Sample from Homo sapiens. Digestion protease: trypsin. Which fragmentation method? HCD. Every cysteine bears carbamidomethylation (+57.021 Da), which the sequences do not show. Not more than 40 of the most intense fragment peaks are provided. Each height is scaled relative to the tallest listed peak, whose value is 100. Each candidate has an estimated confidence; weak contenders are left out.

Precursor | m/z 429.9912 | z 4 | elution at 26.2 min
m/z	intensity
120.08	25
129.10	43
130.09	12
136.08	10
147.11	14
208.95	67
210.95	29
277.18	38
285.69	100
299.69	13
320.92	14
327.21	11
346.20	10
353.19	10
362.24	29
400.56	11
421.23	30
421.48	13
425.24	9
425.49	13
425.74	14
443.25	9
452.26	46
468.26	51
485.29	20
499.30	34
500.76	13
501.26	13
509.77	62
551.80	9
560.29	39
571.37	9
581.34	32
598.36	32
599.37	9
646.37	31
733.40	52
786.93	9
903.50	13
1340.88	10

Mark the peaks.
120.08 [immonium F]; 129.10 [y1-H2O]; 130.09 [y1-NH3]; 147.11 [y1]; 299.69 [b5²⁺]; 353.19 [HSK internal]; 362.24 [y3]; 425.49 [prec-H2O⁴⁺]; 425.74 [prec-NH3⁴⁺]; 443.25 [y8-H2O²⁺]; 452.26 [y8²⁺]; 468.26 [b4-NH3]; 485.29 [b4]; 499.30 [y4]; 500.76 [y9-H2O²⁺]; 501.26 [y9-H2O²⁺+i]; 509.77 [y9²⁺]; 560.29 [y10²⁺]; 581.34 [b5-NH3]; 598.36 [b5]; 646.37 [y5]; 733.40 [y6]; 903.50 [y8]

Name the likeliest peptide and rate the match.
1. KREALTN[+0.9840]GLSFHSKK | very high